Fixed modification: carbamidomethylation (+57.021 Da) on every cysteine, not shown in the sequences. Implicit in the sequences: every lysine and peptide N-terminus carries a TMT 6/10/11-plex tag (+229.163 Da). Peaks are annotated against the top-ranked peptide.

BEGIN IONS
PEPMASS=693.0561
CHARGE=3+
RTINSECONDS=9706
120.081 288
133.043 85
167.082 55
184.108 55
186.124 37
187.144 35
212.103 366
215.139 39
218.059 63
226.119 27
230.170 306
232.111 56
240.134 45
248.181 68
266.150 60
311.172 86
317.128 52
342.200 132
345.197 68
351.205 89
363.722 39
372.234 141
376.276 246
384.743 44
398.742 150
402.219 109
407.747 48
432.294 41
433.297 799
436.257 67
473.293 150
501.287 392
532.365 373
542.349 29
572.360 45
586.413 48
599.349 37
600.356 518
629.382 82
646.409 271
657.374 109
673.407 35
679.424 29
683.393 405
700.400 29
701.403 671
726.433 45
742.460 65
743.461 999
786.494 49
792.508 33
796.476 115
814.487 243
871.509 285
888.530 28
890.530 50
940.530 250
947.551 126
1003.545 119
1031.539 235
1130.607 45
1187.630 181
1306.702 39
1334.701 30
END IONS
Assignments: 120.081 -> immonium F, 133.043 -> immonium C(cam), 184.108 -> int PN-CO, 187.144 -> int TI-CO, 212.103 -> int PN, 215.139 -> int TI, 218.059 -> int GC, 230.170 -> tag ion, 311.172 -> int PNV, 317.128 -> int GCV, 345.197 -> b_1, 363.722 -> y_5-NH3++, 372.234 -> y_5++, 376.276 -> y_1, 402.219 -> b_2, 433.297 -> y_2, 473.293 -> a_3, 501.287 -> b_3, 532.365 -> y_3, 572.360 -> a_4, 600.356 -> b_4, 629.382 -> y_4-NH3, 646.409 -> y_4, 673.407 -> a_5, 683.393 -> b_5-H2O, 701.403 -> b_5, 726.433 -> y_5-NH3, 743.461 -> y_5, 786.494 -> a_6, 796.476 -> b_6-H2O, 814.487 -> b_6, 871.509 -> b_7, 890.530 -> y_6, 947.551 -> y_7, 1003.545 -> a_8, 1031.539 -> b_8, 1130.607 -> b_9, 1187.630 -> b_10, 1306.702 -> a_11, 1334.701 -> b_11
Top candidate: DGVVTIGCVGFPNVGK (prob. 99%)
Modifications: only the fixed ones
Chemical formula: C87[13C]8H155N21[15N]2O26S
Theoretical neutral mass: 2076.1443 Da
Explained intensity: 84%
Backbone bonds with an ion: 15 of 15
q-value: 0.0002
Protein match: Guanine nucleotide-binding protein-like 1 (GNL1, P36915)

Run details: Biological source: Homo sapiens. Sample details: material: lung tissue; clinical group: never-smoker lung adenocarcinoma without EGFR or ALK alteration; extract: tryptic peptides, high-pH reversed-phase fraction, global proteome; fraction: 10. Protein digestion was performed with trypsin. MS instrument: Q Exactive | fragmentation: HCD.